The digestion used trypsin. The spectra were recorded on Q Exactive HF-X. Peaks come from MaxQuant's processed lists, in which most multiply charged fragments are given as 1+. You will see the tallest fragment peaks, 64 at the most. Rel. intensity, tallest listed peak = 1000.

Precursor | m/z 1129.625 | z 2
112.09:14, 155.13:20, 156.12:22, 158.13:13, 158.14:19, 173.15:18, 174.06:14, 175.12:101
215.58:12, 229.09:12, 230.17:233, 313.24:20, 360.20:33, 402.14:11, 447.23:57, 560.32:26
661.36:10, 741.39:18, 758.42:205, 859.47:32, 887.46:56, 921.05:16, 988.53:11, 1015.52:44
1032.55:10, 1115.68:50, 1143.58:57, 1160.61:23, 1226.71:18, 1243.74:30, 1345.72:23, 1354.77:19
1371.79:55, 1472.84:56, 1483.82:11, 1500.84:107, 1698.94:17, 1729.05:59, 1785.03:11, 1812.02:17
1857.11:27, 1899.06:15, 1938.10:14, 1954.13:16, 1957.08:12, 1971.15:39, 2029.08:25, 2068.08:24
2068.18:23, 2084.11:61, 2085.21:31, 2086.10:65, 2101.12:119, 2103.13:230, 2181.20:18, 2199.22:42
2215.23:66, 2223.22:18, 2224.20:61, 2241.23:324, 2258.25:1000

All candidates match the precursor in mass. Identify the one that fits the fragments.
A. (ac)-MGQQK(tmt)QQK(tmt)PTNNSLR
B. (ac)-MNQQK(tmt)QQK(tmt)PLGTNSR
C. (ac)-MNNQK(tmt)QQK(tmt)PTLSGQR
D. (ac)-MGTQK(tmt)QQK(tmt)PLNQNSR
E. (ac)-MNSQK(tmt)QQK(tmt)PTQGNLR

Candidate C. Ion types: b and y; matched: 4 for A, 5 for B, 22 for C, 4 for D and 5 for E.

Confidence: secure
Matched peaks: imm(R-NH3) 112.09; b1 174.06; y1 175.12; cleaved tag 230.17; y3 360.20; b3 402.14; y4 447.23; y5 560.32; y6 661.36; y7-NH3 741.39; y7 758.42; a5 859.47; b5 887.46; b6 1015.52; y8 1115.68; b7 1143.58; y9-NH3 1226.71; y9 1243.74; y10-NH3 1354.77; y10 1371.79; a8 1472.84; b8-NH3 1483.82; b8 1500.84; b10 1698.94; y11 1729.05; b11 1812.02; y12 1857.11; b12 1899.06; y13-NH3 1954.13; y13 1971.15; y14-NH3 2068.18; y14 2085.21; parent 2258.25